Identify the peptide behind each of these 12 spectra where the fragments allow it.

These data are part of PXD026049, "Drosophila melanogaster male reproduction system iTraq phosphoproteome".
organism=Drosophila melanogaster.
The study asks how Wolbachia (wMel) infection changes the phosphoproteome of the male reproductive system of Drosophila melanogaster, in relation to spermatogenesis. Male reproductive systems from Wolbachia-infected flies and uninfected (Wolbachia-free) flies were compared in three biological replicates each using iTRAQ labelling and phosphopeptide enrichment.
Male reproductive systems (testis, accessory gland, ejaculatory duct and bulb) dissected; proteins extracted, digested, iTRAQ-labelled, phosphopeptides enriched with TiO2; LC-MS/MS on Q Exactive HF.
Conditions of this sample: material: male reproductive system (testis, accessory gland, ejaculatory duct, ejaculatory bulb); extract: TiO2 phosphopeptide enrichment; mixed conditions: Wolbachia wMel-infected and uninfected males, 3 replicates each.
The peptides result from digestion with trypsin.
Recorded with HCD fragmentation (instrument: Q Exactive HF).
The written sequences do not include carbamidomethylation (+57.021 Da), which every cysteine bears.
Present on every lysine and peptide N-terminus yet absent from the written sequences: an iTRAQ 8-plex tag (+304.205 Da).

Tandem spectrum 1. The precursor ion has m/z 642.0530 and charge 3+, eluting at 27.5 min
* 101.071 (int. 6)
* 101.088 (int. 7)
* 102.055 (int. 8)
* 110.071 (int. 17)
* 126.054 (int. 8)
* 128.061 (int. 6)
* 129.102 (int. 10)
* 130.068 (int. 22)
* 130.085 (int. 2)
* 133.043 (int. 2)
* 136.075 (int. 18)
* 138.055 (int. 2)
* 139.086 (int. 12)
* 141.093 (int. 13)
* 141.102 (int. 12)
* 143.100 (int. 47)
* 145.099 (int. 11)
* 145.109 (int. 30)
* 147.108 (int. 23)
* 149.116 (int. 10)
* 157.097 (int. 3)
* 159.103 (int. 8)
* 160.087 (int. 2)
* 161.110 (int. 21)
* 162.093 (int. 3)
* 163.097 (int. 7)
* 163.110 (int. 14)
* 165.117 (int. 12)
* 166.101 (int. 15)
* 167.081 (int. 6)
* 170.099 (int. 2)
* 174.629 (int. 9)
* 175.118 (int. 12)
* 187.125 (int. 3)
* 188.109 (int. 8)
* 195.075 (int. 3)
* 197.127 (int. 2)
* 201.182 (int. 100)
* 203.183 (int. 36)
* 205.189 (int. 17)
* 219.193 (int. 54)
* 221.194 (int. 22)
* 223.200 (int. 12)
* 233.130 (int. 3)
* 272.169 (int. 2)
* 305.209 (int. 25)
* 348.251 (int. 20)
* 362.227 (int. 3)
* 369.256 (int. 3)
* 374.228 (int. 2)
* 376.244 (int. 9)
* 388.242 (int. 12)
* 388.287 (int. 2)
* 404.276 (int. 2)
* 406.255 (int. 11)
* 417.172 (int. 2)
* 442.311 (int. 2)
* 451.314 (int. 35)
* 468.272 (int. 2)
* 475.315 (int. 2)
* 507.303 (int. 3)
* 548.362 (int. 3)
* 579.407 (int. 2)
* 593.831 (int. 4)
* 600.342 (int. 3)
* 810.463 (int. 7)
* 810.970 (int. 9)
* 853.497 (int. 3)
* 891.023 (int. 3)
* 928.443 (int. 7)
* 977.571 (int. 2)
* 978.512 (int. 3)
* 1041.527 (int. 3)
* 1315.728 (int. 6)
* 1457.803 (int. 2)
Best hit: TTYEEIKK - 65%; alternatively something unlisted - 35%
Annotation: 451.314 [y1] | 442.311 [y2^2+] | 406.255 [b1] | 507.303 [b2] | 928.443 [b5] | 1041.527 [b6] | 102.055 [E immonium] | 136.075 [Y immonium] | 305.209 [cleaved tag]

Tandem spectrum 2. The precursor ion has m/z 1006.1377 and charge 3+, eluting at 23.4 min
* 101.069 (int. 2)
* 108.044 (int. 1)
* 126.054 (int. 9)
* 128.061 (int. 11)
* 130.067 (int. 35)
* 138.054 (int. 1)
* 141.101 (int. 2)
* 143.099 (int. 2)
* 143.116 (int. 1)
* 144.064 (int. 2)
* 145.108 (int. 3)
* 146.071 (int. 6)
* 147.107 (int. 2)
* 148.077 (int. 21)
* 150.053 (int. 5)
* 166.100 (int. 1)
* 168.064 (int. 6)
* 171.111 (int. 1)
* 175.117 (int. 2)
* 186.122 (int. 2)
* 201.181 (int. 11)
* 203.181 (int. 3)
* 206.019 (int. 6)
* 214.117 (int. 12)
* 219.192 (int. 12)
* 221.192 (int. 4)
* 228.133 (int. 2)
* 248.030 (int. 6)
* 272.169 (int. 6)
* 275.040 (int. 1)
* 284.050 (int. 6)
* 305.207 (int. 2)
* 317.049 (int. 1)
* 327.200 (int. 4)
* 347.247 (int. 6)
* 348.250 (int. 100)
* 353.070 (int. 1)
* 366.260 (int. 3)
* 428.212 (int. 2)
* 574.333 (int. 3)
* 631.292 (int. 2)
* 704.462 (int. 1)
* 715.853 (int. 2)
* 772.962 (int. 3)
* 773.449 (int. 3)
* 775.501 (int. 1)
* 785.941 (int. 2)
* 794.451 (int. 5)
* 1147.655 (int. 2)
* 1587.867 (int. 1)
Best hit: unknown

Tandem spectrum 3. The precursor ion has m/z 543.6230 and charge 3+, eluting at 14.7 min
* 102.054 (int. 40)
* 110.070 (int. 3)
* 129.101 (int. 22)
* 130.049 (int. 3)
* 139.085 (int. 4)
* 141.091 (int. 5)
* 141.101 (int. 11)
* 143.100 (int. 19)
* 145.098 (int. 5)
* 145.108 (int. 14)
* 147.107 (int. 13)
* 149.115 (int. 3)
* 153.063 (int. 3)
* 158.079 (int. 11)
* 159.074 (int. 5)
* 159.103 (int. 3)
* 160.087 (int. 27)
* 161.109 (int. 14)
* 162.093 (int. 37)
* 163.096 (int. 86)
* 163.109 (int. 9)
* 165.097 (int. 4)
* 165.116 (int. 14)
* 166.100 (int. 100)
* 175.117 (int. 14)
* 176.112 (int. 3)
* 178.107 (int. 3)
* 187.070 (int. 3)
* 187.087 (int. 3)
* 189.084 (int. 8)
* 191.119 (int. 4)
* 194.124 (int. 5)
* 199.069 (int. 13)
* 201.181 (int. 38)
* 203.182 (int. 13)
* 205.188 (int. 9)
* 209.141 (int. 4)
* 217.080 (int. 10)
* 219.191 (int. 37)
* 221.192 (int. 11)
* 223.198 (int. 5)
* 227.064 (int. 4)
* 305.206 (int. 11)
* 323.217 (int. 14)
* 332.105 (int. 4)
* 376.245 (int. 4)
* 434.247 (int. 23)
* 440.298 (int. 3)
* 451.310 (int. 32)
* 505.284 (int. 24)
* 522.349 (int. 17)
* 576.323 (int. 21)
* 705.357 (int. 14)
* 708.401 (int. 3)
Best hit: EAAESEDAAK - 65%; alternatively something unlisted - 35%
Annotation: 451.310 [y1] | 522.349 [y2] | 708.401 [y4] | 434.247 [b1] | 505.284 [b2] | 576.323 [b3] | 705.357 [b4] | 102.054 [E immonium] | 305.206 [cleaved tag]

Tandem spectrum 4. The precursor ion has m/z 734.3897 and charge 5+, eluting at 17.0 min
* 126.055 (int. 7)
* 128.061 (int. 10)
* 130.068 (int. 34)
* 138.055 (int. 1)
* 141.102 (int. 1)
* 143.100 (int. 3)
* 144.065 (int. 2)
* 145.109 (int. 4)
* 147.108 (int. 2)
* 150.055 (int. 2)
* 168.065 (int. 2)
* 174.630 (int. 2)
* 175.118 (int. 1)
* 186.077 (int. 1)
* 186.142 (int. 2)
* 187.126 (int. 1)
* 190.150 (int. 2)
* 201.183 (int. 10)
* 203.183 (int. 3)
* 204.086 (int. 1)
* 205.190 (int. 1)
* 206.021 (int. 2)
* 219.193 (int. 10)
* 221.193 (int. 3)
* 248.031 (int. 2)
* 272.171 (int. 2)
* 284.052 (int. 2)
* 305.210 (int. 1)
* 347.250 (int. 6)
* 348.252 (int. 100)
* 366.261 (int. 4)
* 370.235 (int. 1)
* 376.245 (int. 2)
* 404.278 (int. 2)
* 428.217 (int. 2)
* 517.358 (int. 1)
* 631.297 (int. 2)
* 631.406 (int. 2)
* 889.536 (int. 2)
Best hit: no confident match

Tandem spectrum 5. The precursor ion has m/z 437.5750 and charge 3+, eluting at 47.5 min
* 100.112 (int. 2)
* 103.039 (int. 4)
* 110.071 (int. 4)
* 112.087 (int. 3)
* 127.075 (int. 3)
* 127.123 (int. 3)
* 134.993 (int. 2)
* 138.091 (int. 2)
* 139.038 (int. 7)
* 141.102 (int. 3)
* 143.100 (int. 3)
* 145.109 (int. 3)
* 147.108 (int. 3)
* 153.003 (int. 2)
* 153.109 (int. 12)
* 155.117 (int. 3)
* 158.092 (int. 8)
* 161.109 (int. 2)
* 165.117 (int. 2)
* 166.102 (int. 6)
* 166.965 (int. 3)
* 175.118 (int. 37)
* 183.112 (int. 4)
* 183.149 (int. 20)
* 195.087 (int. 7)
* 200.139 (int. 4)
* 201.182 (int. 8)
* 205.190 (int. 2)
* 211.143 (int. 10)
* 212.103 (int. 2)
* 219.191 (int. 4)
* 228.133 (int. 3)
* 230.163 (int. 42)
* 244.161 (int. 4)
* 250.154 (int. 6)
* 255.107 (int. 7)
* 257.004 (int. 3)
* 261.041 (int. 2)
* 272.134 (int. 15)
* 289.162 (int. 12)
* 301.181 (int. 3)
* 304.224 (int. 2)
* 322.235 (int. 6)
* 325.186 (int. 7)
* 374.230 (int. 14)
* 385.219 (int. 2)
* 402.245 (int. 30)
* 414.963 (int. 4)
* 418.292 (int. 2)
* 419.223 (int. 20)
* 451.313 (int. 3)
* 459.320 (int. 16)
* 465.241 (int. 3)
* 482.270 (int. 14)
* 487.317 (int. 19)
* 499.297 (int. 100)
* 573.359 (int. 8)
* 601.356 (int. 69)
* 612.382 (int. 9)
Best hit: S[Phospho]LNLPLNR - 98%
PTMs: phosphorylation on S1 | Monoisotopic mass: 1309.7062 Da | Order not shown by the fragments: S1-N3
Annotation: 175.118 [y1] | 289.162 [y2] | 402.245 [y3] | 499.297 [y4] | 250.154 [y4^2+] | 612.382 [y5] | 158.092 [y1-NH3] | 272.134 [y2-NH3] | 385.219 [y3-NH3] | 482.270 [y4-NH3] | 487.317 [b2-H3PO4] | 601.356 [b3-H3PO4] | 183.149 [internal LP-CO] | 200.139 [internal LN-CO] | 211.143 [internal LP] | 228.133 [internal LN] | 325.186 [internal NLP] | 112.087 [R-NH3 immonium]

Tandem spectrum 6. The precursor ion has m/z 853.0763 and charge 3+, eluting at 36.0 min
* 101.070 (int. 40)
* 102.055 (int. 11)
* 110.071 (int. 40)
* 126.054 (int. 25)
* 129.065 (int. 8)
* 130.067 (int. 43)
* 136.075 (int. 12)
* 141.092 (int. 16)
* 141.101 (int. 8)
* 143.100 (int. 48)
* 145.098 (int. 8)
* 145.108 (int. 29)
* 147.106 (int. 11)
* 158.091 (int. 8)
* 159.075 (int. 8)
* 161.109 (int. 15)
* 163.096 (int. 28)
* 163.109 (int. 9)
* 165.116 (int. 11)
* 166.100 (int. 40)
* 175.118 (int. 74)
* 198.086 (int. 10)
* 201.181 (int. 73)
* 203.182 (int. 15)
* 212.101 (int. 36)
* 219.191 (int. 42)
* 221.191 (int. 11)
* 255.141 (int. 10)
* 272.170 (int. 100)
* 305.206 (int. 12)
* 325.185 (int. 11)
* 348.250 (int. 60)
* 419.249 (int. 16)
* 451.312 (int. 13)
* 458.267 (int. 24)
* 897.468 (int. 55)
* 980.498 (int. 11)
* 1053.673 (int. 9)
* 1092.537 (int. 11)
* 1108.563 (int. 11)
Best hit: not identified

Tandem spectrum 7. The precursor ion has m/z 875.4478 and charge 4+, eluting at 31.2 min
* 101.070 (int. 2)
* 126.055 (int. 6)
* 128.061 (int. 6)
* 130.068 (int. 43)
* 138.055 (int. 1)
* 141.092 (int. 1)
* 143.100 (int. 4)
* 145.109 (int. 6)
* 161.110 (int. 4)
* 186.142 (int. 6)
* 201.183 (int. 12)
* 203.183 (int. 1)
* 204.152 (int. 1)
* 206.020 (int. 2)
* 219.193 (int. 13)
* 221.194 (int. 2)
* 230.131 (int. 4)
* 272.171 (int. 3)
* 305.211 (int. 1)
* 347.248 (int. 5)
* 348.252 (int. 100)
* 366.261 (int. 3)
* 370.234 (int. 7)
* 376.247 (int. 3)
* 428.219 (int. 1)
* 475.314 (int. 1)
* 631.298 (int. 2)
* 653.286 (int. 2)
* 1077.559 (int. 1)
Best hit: not identified

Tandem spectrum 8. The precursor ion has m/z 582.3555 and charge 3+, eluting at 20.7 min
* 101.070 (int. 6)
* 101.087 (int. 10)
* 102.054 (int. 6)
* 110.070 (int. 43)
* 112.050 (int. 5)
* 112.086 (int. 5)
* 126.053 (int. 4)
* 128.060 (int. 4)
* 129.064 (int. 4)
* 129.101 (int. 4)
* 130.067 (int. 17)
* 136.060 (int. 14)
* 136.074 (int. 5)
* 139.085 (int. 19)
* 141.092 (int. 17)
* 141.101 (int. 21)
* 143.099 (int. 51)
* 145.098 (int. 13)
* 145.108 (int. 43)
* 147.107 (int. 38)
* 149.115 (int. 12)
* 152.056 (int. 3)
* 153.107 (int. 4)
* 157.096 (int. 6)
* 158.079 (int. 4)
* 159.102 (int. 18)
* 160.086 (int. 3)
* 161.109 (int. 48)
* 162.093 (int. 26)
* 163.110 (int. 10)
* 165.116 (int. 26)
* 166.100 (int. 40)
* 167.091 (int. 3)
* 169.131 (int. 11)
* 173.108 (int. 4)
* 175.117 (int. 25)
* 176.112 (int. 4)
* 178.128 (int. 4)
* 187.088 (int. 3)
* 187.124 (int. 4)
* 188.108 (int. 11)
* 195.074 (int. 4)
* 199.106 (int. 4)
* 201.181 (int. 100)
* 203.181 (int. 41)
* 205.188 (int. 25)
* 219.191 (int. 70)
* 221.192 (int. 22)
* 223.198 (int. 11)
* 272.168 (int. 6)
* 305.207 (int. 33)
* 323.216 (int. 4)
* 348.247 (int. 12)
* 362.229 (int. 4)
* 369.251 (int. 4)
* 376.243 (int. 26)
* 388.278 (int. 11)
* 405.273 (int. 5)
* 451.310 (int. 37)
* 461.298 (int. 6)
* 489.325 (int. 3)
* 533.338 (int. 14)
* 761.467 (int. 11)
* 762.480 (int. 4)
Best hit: no reliable match

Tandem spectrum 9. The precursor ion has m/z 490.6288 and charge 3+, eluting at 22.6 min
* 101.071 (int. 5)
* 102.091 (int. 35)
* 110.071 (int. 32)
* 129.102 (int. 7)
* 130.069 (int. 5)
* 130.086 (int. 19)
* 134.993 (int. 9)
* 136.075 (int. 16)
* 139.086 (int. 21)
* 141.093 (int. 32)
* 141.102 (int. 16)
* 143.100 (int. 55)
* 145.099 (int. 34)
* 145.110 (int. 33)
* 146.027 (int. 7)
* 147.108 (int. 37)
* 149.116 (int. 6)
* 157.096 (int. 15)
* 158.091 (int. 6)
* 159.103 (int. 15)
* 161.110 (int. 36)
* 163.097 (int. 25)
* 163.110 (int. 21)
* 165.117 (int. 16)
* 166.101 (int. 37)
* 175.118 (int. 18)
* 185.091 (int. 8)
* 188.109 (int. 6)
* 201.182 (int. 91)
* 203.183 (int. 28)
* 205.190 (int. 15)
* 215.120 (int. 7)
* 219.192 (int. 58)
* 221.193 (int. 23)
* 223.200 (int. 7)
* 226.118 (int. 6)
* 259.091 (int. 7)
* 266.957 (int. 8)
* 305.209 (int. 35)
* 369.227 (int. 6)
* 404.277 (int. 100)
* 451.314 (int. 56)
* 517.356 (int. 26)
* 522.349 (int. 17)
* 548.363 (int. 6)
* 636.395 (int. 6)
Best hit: VITTDNAK - 70%; alternatively something unlisted - 30%
Annotation: 451.314 [y1] | 522.349 [y2] | 636.395 [y3] | 404.277 [b1] | 517.356 [b2] | 305.209 [cleaved tag]

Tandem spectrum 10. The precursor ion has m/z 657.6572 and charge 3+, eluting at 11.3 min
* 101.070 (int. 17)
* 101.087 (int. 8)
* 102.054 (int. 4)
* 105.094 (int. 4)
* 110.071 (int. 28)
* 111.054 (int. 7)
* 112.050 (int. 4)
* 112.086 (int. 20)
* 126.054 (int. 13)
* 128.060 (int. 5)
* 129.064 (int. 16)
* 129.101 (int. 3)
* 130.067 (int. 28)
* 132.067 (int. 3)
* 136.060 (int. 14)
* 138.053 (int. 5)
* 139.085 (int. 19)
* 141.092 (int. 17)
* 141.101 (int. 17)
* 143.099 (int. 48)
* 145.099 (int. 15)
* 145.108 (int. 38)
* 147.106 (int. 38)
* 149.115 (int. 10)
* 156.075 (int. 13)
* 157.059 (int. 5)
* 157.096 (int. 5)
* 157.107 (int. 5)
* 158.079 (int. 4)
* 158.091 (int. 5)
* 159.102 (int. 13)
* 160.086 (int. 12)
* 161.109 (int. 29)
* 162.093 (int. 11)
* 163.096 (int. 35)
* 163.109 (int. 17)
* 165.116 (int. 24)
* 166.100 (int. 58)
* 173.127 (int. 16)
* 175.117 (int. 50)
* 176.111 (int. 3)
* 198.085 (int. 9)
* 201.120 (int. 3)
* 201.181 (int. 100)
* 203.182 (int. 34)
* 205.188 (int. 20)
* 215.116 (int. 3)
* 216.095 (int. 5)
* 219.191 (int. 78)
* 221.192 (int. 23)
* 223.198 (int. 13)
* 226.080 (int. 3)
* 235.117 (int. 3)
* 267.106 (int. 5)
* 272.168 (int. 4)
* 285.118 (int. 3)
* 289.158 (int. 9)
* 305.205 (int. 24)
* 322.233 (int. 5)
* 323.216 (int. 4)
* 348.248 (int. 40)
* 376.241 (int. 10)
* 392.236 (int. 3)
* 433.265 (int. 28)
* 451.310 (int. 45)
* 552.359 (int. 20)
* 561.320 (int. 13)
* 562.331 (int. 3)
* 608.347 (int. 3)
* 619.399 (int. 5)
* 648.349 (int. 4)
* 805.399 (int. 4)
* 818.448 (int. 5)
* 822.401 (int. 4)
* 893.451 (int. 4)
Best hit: QQSSSAGSSS[Phospho]QTK - 15%; alternatively QQSSSAGSS[Phospho]SQTK - 15%; alternatively QQSSSAGS[Phospho]SSQTK - 10%; alternatively something unlisted - 60%
Annotation for the leading candidate: 451.310 [y1] | 552.359 [y2] | 433.265 [b1] | 561.320 [b2] | 648.349 [b3] | 893.451 [b6] | 101.070 [Q immonium]

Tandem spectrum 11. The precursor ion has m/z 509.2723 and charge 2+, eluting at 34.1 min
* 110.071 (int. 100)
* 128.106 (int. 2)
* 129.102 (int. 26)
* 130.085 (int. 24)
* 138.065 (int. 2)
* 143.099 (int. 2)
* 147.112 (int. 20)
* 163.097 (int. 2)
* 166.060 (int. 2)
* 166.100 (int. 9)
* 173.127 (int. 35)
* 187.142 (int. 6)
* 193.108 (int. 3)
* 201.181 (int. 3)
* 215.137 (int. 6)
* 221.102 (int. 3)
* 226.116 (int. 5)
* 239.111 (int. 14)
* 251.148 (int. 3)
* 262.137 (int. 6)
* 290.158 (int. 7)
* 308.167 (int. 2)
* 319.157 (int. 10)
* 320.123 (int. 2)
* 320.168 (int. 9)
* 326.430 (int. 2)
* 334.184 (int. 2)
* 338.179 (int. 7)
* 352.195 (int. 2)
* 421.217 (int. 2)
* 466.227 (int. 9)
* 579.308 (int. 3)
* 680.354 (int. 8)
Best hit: no peptide assigned

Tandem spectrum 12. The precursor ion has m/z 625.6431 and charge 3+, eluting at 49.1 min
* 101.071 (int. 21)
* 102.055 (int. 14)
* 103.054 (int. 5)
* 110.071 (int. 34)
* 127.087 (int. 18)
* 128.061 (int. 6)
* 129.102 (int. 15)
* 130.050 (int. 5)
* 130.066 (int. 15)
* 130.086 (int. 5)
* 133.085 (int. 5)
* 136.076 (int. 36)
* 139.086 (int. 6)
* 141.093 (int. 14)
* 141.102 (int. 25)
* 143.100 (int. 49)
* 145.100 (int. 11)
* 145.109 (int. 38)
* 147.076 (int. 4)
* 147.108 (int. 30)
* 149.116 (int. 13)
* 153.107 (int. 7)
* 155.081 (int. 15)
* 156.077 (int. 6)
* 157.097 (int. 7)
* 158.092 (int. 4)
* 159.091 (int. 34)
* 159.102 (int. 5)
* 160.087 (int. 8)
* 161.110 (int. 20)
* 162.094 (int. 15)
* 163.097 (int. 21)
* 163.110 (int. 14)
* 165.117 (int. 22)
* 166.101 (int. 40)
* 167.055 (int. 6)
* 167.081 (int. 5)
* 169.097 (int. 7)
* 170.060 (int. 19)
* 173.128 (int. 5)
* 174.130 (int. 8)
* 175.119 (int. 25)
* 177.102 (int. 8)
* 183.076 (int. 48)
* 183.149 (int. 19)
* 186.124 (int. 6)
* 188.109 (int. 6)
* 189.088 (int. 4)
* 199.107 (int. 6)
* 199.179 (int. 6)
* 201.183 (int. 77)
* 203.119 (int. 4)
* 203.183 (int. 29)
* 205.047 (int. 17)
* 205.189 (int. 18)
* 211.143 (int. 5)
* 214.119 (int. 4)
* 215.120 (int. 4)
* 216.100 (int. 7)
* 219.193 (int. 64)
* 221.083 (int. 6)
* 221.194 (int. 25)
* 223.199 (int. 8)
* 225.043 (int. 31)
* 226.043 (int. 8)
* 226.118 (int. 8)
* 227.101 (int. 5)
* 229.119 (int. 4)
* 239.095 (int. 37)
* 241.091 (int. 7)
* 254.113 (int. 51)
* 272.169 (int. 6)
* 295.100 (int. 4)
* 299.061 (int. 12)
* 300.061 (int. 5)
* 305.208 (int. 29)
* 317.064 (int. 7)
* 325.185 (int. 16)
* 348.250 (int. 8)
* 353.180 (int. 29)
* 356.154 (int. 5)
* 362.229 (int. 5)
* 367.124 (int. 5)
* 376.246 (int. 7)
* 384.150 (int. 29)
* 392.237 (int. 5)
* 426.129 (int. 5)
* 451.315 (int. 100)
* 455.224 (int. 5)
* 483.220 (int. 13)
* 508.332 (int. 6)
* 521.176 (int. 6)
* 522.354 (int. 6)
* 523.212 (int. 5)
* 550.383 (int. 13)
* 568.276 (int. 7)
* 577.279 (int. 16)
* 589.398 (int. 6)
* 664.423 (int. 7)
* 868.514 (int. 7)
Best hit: no confident match